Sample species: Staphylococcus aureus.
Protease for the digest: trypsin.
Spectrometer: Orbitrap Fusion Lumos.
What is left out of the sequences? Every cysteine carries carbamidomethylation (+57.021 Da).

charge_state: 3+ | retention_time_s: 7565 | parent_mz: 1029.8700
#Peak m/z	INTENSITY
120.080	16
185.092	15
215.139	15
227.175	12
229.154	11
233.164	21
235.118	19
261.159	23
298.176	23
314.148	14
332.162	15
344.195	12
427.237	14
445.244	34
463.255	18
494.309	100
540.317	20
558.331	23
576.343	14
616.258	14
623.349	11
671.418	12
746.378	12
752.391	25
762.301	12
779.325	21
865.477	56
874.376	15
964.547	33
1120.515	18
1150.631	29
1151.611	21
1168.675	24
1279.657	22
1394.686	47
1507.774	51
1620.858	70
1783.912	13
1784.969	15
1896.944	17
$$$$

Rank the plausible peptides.
IFTTLLPSSETNYLLDEWVLEEPHLK - high

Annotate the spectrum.
immonium F 120.080, int PS 185.092, int TL 215.139, int LL 227.175, a2 233.164, int PH 235.118, b2 261.159, int LPS 298.176, b3-H2O 344.195, b4-H2O 445.244, b4 463.255, y4 494.309, b5-H2O 558.331, b5 576.343, int PSSETN 616.258, y5 623.349, b6-H2O 671.418, y6 752.391, y7 865.477, y8 964.547, y9 1150.631, y10 1279.657, y11 1394.686, y12 1507.774, y13 1620.858, y14 1783.912

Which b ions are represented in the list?
b2, b4 and b5.